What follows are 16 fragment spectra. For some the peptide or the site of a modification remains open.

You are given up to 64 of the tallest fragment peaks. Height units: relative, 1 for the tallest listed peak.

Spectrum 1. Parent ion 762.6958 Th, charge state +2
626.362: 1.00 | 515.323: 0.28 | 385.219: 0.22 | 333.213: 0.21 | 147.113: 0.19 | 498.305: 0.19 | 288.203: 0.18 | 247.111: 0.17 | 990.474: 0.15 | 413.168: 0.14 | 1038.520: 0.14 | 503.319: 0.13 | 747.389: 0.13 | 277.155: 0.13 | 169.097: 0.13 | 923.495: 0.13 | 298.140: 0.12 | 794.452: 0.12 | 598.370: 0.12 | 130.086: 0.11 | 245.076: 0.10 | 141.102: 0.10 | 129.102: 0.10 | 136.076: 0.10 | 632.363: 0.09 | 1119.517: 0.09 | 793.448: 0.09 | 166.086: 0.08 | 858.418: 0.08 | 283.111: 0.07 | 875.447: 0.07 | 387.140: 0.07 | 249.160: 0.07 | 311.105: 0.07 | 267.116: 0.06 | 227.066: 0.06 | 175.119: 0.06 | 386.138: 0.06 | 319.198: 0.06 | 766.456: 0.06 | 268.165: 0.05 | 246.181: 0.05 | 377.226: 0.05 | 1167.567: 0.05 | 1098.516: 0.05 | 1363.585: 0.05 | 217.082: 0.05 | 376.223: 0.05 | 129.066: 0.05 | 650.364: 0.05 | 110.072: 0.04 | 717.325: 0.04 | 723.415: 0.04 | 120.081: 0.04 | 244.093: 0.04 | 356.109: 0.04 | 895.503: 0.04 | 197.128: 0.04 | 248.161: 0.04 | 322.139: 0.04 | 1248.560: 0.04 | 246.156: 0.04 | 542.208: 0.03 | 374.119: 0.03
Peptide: no confident match

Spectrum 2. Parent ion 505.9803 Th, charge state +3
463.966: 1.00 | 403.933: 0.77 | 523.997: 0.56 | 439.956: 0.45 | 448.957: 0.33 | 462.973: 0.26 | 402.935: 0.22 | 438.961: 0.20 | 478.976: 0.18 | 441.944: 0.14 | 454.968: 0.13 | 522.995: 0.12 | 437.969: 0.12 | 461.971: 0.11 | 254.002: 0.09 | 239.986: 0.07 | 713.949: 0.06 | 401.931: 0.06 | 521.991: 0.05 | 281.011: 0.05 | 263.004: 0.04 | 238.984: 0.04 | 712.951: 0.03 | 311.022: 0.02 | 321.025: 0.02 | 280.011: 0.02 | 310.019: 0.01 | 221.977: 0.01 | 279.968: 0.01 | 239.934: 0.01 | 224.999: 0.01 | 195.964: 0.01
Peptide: no reliable match

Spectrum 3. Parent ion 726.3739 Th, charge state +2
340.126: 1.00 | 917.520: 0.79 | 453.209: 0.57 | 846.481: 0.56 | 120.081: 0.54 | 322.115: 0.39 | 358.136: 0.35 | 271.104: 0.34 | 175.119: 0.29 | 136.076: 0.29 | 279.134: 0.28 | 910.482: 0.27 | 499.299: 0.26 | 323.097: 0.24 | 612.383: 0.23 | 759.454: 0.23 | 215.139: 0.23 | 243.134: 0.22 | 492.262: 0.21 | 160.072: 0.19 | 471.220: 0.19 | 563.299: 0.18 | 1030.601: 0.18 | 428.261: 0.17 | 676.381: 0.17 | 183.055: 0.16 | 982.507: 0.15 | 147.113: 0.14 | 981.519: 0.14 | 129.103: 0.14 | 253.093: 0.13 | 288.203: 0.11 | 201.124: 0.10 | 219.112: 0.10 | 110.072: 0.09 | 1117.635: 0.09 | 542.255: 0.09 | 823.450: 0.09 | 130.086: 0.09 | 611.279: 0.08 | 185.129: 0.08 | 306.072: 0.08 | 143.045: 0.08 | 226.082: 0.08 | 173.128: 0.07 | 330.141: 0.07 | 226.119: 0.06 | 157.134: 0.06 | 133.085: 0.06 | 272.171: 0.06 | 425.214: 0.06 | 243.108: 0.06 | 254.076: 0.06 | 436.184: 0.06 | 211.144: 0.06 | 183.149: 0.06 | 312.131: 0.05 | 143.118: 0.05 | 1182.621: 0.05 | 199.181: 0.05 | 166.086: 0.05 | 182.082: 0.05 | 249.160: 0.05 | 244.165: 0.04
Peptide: no peptide assigned

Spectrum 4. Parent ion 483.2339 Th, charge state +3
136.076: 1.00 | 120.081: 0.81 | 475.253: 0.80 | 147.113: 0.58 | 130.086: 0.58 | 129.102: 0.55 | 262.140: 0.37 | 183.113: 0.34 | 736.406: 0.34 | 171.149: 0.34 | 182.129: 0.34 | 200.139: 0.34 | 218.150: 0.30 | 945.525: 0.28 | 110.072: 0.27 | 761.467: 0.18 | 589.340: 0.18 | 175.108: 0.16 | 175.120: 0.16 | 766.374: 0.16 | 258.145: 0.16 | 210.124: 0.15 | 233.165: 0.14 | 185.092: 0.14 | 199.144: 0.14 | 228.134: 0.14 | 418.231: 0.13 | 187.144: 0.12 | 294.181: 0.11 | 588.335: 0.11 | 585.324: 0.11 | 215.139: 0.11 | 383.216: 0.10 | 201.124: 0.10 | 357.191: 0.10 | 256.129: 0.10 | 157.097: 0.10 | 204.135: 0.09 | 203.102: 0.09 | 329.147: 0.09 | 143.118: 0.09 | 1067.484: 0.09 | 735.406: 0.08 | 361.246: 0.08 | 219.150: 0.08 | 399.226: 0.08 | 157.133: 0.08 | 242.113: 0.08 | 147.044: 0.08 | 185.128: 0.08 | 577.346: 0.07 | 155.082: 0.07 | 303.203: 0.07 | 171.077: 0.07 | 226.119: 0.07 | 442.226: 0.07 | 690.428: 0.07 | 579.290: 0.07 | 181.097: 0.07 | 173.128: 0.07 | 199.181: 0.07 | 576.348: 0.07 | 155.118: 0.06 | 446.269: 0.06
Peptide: YPGSLSHMELDAK (0.75); else something else (0.25)
Ions assigned: 147.113 (y1), 218.150 (y2), 446.269 (y4), 129.102 (y1-H2O), 130.086 (y1-NH3), 200.139 (y2-H2O), 201.124 (y2-NH3), 242.113 (int. PGS), 258.145 (int. GSL), 579.290 (int. PGSLSH), 110.072 (imm. H), 136.076 (imm. Y)

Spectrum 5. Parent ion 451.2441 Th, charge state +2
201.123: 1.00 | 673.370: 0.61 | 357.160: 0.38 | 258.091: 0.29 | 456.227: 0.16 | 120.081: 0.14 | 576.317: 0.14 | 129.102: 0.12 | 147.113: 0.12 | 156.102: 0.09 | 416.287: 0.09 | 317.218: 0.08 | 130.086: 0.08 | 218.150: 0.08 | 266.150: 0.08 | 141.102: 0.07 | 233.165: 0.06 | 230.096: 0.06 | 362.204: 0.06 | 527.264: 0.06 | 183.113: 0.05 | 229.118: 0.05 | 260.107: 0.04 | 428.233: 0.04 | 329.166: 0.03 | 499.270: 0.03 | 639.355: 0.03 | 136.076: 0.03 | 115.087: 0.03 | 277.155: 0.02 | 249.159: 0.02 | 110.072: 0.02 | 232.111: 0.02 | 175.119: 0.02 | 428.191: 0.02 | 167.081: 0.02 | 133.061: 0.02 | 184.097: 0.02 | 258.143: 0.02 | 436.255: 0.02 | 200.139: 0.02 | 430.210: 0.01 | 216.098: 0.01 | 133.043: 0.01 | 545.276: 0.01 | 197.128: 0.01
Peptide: DIPC[+57.0215]VVAK (0.98)
Ions assigned: 147.113 (y1), 218.150 (y2), 317.218 (y3), 416.287 (y4), 576.317 (y5), 673.370 (y6), 229.118 (b2), 129.102 (y1-H2O), 130.086 (y1-NH3), 200.139 (y2-H2O), 201.123 (a2), 230.096 (int. PC[+57.0215]-CO), 232.111 (int. C[+57.0215]V-CO), 258.091 (int. PC[+57.0215]), 260.107 (int. C[+57.0215]V), 357.160 (int. PC[+57.0215]V), 430.210 (int. C[+57.0215]VVA), 456.227 (int. PC[+57.0215]VV), 527.264 (int. PC[+57.0215]VVA), 133.043 (imm. C(cam))

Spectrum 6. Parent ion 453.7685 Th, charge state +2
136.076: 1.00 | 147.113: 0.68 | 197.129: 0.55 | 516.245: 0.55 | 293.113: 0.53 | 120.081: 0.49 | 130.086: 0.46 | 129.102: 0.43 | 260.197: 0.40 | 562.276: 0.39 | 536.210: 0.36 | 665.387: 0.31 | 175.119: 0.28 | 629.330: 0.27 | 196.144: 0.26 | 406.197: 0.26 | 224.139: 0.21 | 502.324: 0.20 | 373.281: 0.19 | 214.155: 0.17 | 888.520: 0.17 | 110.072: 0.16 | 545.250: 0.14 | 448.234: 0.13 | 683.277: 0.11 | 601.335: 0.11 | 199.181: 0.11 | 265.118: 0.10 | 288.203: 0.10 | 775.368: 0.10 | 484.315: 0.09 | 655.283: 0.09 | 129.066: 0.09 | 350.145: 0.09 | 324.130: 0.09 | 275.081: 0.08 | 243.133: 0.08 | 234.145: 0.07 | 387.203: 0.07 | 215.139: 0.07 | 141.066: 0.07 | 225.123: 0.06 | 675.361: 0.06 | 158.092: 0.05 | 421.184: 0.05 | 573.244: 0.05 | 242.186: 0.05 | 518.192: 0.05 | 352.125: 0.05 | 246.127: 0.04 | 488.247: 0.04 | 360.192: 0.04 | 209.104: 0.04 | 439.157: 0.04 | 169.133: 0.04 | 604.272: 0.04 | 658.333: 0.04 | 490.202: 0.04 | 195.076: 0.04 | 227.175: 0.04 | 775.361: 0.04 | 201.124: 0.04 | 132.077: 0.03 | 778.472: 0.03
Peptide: QLYEIIK (0.98)
Ions assigned: 147.113 (y1), 260.197 (y2), 373.281 (y3), 502.324 (y4), 665.387 (y5), 778.472 (y6), 129.102 (y1-H2O), 130.086 (y1-NH3), 242.186 (y2-H2O), 484.315 (y4-H2O), 224.139 (b2-H2O), 225.123 (b2-NH3), 387.203 (b3-H2O), 516.245 (b4-H2O), 629.330 (b5-H2O), 214.155 (a2), 199.181 (int. II-CO), 215.139 (int. EI-CO), 227.175 (int. II), 243.133 (int. EI), 265.118 (int. YE-CO), 293.113 (int. YE), 406.197 (int. LYE), 136.076 (imm. Y)

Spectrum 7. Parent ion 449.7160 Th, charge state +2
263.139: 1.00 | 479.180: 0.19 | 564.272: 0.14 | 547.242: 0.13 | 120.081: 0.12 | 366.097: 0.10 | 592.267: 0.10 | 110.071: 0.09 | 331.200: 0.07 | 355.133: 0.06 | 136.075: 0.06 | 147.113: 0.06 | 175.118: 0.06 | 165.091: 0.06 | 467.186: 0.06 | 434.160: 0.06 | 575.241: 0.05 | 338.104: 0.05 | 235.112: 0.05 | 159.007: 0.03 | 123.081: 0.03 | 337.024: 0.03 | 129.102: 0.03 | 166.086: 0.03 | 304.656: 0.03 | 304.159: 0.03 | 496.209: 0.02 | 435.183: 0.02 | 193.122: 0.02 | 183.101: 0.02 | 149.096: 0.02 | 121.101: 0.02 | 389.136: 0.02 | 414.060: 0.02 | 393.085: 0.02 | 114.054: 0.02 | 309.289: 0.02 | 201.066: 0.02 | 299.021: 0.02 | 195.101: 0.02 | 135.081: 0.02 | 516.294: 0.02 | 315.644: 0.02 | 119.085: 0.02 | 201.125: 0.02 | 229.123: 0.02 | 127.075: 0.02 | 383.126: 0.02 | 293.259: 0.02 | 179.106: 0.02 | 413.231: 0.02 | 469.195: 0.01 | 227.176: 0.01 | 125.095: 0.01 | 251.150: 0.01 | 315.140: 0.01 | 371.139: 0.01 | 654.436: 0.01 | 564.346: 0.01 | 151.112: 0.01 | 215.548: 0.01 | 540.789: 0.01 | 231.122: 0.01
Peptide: no confident match

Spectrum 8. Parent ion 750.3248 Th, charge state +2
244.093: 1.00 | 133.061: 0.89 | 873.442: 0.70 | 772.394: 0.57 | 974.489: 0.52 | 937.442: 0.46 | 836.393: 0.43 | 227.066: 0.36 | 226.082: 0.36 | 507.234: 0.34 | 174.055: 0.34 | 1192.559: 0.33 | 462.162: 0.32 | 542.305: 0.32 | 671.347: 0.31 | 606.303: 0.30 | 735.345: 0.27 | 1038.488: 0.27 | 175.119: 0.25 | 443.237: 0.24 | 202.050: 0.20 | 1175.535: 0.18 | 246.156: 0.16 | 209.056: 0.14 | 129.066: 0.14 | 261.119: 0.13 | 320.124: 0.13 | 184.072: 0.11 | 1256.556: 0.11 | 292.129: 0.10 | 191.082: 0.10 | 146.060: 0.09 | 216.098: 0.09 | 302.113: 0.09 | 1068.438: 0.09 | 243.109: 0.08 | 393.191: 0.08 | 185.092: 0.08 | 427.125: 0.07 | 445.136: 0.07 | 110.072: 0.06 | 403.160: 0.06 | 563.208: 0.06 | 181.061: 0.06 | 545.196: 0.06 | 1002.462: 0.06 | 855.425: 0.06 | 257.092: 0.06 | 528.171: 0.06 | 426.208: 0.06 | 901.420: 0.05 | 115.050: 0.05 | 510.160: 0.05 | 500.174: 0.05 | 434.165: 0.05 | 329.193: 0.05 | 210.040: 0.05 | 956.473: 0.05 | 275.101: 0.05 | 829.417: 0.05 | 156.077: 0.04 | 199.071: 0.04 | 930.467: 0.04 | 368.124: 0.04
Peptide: ENYSMTSPASGEAR (0.35); else something else (0.65)
Ions assigned: 175.119 (y1), 246.156 (y2), 1256.556 (y12), 244.093 (b2), 1068.438 (b10), 226.082 (b2-H2O), 227.066 (b2-NH3), 216.098 (a2)

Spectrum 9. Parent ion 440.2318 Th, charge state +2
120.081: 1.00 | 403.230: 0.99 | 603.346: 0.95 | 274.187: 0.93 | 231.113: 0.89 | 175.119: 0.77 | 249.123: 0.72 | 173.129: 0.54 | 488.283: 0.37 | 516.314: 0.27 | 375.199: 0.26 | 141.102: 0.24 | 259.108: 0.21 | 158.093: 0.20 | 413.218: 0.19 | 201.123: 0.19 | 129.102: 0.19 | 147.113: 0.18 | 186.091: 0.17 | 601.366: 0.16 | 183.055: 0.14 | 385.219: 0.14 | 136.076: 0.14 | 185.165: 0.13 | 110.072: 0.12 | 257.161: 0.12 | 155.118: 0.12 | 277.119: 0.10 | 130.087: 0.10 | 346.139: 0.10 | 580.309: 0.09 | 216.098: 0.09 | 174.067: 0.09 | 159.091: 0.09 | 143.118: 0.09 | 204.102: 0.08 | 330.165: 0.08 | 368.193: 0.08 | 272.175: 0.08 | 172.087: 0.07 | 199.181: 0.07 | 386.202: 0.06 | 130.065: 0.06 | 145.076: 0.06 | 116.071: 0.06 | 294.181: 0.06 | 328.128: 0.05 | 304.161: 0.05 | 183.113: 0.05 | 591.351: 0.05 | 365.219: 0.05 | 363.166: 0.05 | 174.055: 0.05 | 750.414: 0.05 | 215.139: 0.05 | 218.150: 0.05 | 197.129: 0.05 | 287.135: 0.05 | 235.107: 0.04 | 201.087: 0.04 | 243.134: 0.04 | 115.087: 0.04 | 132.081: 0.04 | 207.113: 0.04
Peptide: EFSIEVR (0.95)
Ions assigned: 175.119 (y1), 274.187 (y2), 403.230 (y3), 516.314 (y4), 603.346 (y5), 750.414 (y6), 277.119 (b2), 158.093 (y1-NH3), 257.161 (y2-NH3), 385.219 (y3-H2O), 386.202 (y3-NH3), 259.108 (b2-H2O), 346.139 (b3-H2O), 249.123 (a2), 173.129 (int. SI-CO), 183.113 (int. SI-H2O), 201.123 (int. SI), 207.113 (int. FS-CO), 215.139 (int. IE-CO), 235.107 (int. FS), 243.134 (int. IE), 330.165 (int. SIE), 120.081 (imm. F)

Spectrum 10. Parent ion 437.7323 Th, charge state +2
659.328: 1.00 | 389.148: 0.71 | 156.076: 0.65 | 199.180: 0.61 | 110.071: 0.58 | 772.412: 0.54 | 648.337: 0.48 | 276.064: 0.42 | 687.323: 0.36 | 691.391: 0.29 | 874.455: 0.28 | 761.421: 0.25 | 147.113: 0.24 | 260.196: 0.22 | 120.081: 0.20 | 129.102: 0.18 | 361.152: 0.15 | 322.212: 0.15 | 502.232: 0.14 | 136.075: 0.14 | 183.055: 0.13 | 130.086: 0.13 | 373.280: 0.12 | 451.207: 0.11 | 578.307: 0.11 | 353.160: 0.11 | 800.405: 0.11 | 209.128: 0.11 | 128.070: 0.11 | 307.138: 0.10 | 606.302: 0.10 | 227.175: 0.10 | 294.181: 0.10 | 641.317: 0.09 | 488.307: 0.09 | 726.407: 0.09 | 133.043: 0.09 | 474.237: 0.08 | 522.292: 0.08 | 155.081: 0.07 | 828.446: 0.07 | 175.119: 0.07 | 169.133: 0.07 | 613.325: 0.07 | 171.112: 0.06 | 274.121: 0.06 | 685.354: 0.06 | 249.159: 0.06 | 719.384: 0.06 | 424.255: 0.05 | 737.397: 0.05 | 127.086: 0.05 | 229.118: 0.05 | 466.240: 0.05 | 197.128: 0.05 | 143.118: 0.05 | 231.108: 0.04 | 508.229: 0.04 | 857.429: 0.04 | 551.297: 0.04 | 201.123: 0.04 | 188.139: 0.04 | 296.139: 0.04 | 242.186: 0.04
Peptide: not identified

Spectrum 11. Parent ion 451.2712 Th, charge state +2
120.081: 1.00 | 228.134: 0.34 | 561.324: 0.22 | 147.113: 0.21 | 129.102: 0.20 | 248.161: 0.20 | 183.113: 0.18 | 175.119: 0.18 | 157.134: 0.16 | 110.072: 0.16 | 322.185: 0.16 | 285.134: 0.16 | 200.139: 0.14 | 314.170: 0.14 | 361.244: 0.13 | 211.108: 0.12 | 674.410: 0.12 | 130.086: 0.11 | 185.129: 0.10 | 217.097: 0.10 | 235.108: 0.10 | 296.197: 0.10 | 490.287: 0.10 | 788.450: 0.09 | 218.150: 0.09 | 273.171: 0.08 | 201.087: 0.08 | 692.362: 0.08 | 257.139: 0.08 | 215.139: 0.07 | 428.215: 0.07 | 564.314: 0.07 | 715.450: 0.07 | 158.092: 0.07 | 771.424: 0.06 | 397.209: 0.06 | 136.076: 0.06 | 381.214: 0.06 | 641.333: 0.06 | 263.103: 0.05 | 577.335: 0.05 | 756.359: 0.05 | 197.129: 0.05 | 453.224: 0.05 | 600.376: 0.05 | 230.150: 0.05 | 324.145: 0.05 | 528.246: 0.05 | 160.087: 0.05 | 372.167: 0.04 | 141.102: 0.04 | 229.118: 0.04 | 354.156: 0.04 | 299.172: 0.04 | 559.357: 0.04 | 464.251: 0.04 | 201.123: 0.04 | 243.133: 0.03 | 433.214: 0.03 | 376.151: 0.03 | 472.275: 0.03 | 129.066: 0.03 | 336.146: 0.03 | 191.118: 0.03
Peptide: LNIAELTK (0.99)
Ions assigned: 147.113 (y1), 248.161 (y2), 361.244 (y3), 490.287 (y4), 561.324 (y5), 674.410 (y6), 788.450 (y7), 228.134 (b2), 129.102 (y1-H2O), 130.086 (y1-NH3), 230.150 (y2-H2O), 472.275 (y4-H2O), 771.424 (y7-NH3), 211.108 (b2-NH3), 200.139 (a2), 299.172 (int. NIA), 314.170 (int. IAE), 428.215 (int. NIAE)

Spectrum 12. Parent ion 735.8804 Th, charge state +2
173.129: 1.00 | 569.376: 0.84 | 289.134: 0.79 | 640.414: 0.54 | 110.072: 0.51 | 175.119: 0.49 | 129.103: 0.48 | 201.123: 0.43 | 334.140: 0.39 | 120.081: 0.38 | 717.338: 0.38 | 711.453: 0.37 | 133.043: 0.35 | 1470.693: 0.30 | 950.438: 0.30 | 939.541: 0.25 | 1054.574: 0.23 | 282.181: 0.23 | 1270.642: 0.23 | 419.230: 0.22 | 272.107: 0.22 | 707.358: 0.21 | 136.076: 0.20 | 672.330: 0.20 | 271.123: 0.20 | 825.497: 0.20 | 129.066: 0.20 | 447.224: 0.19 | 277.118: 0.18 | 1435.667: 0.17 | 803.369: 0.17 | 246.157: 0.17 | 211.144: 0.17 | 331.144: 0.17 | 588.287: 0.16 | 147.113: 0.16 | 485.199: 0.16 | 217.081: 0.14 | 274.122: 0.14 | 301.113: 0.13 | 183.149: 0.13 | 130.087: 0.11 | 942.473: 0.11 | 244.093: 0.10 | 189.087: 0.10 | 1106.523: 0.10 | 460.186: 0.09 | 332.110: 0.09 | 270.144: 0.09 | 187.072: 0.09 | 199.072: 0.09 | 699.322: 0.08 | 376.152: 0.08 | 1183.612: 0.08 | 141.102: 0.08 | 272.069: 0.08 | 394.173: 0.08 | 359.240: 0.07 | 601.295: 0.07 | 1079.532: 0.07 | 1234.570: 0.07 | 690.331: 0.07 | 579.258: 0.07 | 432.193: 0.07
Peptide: no peptide assigned

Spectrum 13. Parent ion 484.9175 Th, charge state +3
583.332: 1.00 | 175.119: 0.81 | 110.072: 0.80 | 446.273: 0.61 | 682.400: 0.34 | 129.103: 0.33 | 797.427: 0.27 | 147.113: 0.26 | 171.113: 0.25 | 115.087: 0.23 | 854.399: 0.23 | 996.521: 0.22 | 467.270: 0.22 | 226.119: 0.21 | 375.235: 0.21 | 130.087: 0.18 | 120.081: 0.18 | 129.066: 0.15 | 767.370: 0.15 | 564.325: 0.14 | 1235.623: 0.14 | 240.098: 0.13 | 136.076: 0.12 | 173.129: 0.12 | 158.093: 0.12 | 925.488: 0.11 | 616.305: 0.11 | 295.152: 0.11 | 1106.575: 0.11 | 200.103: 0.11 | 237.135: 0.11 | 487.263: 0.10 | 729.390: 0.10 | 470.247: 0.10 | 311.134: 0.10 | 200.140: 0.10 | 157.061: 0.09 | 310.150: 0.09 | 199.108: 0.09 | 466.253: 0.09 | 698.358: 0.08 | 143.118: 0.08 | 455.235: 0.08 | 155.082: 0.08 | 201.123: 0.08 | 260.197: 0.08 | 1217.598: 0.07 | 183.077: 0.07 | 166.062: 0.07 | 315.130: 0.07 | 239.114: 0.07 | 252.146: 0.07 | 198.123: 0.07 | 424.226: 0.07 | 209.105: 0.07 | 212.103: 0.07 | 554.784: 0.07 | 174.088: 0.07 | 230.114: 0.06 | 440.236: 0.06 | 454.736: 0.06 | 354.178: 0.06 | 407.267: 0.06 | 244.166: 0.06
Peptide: RVPNPC[+57.0215]LESPQR (0.95)
Ions assigned: 175.119 (y1), 487.263 (y4), 616.305 (y5), 729.390 (y6), 467.270 (b4), 564.325 (b5), 158.093 (y1-NH3), 120.081 (b2-NH3++)

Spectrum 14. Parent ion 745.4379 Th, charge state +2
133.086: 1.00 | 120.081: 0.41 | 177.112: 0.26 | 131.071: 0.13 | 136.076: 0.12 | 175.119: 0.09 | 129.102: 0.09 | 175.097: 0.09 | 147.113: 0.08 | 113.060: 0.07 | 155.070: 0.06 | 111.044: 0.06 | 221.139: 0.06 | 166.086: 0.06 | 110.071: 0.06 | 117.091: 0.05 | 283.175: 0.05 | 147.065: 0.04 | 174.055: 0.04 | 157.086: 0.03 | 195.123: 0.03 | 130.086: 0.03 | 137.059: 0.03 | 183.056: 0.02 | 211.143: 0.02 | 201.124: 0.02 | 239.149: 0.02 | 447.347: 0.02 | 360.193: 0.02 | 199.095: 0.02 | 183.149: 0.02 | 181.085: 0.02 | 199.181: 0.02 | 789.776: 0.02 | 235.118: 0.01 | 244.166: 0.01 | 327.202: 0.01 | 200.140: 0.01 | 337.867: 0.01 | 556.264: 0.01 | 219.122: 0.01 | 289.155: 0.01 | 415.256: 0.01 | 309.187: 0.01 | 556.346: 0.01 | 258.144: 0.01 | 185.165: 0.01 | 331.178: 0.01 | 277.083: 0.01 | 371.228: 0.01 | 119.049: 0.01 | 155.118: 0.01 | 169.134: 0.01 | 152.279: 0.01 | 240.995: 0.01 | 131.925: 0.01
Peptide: unknown

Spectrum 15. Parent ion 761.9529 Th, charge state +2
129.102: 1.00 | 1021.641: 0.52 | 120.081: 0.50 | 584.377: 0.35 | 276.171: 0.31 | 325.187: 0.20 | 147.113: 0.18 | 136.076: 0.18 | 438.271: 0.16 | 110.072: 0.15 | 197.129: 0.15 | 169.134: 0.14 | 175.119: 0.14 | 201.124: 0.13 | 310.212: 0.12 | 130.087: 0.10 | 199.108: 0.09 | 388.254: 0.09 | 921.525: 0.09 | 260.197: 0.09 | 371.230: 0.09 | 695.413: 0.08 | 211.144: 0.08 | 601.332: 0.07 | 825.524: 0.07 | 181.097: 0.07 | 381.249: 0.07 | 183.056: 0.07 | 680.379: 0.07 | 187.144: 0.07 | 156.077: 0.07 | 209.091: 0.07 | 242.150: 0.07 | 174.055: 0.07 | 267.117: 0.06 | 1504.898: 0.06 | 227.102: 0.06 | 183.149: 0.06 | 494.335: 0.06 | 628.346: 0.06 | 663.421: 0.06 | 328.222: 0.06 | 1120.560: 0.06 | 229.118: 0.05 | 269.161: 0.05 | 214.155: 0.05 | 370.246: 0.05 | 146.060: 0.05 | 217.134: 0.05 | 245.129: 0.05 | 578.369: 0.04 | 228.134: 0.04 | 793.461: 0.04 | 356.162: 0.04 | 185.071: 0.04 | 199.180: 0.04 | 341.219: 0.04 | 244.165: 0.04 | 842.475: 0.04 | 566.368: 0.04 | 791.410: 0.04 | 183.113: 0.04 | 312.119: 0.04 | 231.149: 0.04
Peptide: EPFKPVLQPVQLK (0.99)
Ions assigned: 147.113 (y1), 260.197 (y2), 388.254 (y3), 584.377 (y5), 825.524 (y7), 1021.641 (y9), 227.102 (b2), 129.102 (y1-H2O), 130.087 (y1-NH3), 370.246 (y3-H2O), 371.230 (y3-NH3), 695.413 (y6-NH3), 209.091 (b2-H2O), 356.162 (b3-H2O), 680.379 (b6-H2O), 793.461 (b7-H2O), 921.525 (b8-H2O), 199.108 (a2), 310.212 (int. PVL), 325.187 (int. QPV), 341.219 (int. VLQ), 438.271 (int. PVLQ), 120.081 (imm. F)

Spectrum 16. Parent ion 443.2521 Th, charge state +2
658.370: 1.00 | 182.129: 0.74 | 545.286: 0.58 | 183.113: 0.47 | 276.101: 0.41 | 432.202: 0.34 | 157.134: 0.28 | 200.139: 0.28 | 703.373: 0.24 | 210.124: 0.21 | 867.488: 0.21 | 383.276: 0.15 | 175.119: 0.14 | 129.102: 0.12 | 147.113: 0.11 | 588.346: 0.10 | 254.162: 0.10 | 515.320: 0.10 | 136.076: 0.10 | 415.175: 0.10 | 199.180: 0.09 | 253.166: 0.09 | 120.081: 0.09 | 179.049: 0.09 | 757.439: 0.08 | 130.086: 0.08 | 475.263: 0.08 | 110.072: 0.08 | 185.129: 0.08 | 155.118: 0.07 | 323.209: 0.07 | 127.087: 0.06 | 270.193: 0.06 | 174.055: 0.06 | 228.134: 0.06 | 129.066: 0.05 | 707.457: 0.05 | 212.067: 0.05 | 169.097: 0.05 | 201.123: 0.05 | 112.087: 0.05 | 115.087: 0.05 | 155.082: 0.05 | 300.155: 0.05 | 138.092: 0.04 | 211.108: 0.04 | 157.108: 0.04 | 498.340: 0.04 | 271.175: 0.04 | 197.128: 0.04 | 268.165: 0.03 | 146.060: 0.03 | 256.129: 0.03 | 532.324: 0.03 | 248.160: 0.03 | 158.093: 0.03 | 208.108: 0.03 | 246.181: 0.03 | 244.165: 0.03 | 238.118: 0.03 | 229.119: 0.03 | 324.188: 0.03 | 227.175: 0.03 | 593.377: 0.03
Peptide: not identified

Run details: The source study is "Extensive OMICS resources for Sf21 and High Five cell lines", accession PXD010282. The study covers Spodoptera frugiperda and Trichoplusia ni. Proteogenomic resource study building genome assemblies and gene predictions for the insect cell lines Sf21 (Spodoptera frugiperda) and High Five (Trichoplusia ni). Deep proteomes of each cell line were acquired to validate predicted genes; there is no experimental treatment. The proteins were cleaved with trypsin. Peaks come from MaxQuant's processed lists, in which most multiply charged fragments are given as 1+.